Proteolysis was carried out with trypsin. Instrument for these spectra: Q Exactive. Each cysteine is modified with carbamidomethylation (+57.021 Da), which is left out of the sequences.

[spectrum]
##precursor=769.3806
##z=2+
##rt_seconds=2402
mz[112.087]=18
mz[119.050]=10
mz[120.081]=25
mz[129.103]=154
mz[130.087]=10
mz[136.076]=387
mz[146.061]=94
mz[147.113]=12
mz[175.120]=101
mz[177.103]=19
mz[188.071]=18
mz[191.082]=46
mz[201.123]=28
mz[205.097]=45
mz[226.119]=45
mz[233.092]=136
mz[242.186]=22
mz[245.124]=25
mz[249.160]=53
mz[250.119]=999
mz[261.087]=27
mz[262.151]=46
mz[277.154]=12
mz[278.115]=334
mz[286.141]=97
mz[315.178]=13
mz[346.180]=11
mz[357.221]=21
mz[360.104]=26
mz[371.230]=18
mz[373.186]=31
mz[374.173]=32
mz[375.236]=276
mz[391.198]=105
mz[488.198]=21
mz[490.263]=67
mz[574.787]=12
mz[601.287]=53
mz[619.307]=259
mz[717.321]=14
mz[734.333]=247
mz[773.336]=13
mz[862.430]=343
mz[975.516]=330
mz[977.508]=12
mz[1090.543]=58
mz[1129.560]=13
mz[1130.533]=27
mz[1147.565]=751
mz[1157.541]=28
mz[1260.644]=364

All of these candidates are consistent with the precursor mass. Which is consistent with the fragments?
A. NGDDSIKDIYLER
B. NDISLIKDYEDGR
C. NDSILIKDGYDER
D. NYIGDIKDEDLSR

Which one? D, NYIGDIKDEDLSR. The b and y ion matches total 1 for A, 1 for B, 1 for C and 13 for D.

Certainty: 0.99
Fragment matches:
| m/z | ion |
|---|---|
| 112.087 | imm R-NH3 |
| 136.076 | imm Y |
| 175.120 | y(1) |
| 201.123 | int LS |
| 242.186 | int IK |
| 245.124 | y(2)-NH3 |
| 249.160 | int YI-CO |
| 250.119 | a(2) |
| 261.087 | b(2)-NH3 |
| 262.151 | y(2) |
| 277.154 | int YI |
| 278.115 | b(2) |
| 286.141 | int IGD |
| 357.221 | y(3)-H2O |
| 360.104 | int DED |
| 373.186 | b(3)-H2O |
| 374.173 | b(3)-NH3 |
| 375.236 | y(3) |
| 391.198 | b(3) |
| 488.198 | int KDED |
| 490.263 | y(4) |
| 619.307 | y(5) |
| 734.333 | y(6) |
| 862.430 | y(7) |
| 975.516 | y(8) |
| 1090.543 | y(9) |
| 1129.560 | y(10)-H2O |
| 1130.533 | y(10)-NH3 |
| 1147.565 | y(10) |
| 1260.644 | y(11) |